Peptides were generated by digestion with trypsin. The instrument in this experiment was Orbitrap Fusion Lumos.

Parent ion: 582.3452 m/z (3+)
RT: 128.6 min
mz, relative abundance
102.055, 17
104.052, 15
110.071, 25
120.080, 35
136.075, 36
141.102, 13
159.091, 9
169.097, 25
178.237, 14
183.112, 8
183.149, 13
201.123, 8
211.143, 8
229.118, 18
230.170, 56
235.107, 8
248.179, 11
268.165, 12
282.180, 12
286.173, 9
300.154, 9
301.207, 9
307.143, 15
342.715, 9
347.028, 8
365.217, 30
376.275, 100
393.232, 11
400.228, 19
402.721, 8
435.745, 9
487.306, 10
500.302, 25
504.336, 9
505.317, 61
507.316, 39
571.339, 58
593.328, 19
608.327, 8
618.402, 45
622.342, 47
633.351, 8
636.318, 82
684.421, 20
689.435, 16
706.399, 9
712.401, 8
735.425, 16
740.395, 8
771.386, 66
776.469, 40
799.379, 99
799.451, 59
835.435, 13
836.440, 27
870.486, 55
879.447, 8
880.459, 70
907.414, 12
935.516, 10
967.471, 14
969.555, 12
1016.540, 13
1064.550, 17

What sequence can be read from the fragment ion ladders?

The precursor is at m/z 582.3452, its charge is 3+, and its neutral mass is 1744.014 Da.

y ions: C-terminus first, starting mass water plus a proton (19.018):
y1 376.275: +357.257 = K(+229.16)
y2 505.317: +129.042 = E
y3 618.402: +113.085 = L/I
y4 689.435: +71.033 = A
y5 776.469: +87.034 = S
MH+ minus the last y ion: 968.55 = a gap, not read here

b series, read from the N-terminus, starting from a proton (1.007):
b1 301.207: +300.200 = A with the terminal +229.16
b3 500.302: +199.095 = a gap that fits A + Q (order open)
b4 571.339: +71.037 = A
b5 684.421: +113.082 = L/I
b6 799.451: +115.030 = D
b7 870.486: +71.035 = A
b8 969.555: +99.069 = V

Sequence with mass gaps: [+229.1629]-A(199.095 Da)ALDAVSALEK[+229.1629]. Leu and Ile weigh the same, so both are written L.

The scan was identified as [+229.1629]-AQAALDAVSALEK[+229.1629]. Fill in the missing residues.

199.095 Da is QA, whose residues add up to 199.096.
Peptide mass: 1744.014 Da (calculated).

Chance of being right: 99%
Marked peaks: {"y1": 376.275, "y2": 505.317, "y3": 618.402, "y4": 689.435, "y5": 776.469, "b1": 301.207, "b3": 500.302, "b4": 571.339, "b5": 684.421, "b6": 799.451, "b7": 870.486, "b8": 969.555, "y2-H2O": 487.306, "int ALD": 300.154, "imm. E": 102.055, "intact tag": 230.170}